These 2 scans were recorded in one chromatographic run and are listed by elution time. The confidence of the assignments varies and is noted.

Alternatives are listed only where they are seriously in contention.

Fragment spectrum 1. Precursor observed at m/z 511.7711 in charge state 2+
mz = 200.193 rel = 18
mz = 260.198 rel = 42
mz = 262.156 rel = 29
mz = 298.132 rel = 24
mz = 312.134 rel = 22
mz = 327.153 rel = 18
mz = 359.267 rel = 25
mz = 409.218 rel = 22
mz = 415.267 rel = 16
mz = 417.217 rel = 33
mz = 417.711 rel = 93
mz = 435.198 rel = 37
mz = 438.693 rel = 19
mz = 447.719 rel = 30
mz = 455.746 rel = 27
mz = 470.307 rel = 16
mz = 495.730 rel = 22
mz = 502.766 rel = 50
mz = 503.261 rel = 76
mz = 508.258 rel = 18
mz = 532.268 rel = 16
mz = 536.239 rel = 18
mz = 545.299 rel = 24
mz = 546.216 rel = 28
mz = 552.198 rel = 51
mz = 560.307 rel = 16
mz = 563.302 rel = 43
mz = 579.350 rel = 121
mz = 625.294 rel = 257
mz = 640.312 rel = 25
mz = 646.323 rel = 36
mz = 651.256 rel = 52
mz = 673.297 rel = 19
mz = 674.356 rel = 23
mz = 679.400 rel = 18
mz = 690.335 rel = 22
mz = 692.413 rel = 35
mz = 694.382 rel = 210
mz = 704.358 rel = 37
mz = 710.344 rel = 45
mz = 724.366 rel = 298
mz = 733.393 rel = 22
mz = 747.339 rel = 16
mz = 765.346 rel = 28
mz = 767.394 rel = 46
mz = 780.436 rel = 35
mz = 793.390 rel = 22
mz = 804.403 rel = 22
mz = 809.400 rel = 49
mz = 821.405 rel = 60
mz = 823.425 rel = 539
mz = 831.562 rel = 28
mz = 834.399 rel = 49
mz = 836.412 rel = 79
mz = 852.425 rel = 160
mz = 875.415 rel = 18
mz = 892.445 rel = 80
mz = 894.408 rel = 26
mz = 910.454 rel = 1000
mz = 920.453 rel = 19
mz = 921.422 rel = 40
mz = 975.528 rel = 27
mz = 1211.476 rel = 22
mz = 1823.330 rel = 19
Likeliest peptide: GLQVDTFSR (prob. 70%); something else (prob. 30%)
Labelled peaks:
262.156,y2+
409.218,y3+
417.711,y7-H2O++
502.766,precursor-H2O++
503.261,precursor-NH3++
625.294,y5+
724.366,y6+
834.399,y7-H2O+
852.425,y7+

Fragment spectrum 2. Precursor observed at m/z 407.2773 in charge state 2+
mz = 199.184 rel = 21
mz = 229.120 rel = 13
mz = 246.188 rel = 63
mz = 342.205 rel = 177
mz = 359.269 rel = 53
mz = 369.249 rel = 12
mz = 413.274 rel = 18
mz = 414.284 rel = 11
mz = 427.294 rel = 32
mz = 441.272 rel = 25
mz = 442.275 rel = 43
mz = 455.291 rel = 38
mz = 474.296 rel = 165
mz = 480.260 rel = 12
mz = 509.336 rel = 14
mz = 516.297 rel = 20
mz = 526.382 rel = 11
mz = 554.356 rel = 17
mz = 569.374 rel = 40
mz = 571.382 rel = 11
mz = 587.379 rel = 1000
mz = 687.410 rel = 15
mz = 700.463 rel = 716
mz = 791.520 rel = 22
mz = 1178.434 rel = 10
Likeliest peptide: IILDLVK (prob. 85%); something else (prob. 15%)
Labelled peaks:
199.184,a2+
229.120,int LD
246.188,y2+
342.205,int ILD
359.269,y3+
427.294,a4+
441.272,int LDLV
455.291,b4+
474.296,y4+
569.374,y5-H2O+
587.379,y5+
700.463,y6+

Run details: The digestion used trypsin. Measured on timsTOF Pro.